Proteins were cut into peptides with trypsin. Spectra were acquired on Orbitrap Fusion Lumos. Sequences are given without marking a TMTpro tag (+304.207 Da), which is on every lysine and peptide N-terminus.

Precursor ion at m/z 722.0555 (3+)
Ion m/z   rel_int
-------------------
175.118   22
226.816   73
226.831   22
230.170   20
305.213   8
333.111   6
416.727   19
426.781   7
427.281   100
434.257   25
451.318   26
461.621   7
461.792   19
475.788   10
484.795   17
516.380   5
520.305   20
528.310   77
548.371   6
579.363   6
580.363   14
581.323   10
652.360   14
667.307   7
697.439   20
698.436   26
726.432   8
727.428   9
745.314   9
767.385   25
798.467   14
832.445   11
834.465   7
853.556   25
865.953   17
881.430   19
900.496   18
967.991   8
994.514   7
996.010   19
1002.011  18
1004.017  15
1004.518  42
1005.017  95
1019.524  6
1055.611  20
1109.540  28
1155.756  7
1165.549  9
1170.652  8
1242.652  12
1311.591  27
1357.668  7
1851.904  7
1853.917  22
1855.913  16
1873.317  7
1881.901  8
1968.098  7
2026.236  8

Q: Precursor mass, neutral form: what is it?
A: It is 2163.145 Da, since (m/z − 1.00728) × 3 gives that value.

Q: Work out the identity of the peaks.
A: {"y1 +R": 175.118, "y4 +FKV": 853.556, "y4^2": 427.281, "y5^2 +D": 484.795, "y6 +S": 1055.611, "y6^2": 528.310, "y12^2": 865.953, "b1 +E": 434.257, "b2 +F": 581.323, "b3 +A": 652.360, "b4 +D": 767.385, "b5 +N": 881.430, "b6 +L": 994.514, "b7 +D": 1109.540, "b9 +SD": 1311.591, "y5-H2O^2": 475.788, "intact tag": 305.213}

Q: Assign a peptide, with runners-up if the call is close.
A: EFADNLDSDFKVR (0.99)
Probably co-isolated: QSPNTMSDMAAFEK (3+, m/z 722.37): y1 451.318, b2 520.305, y2 580.363, y3 727.428, y4 798.467, b5 832.445, b8 1165.549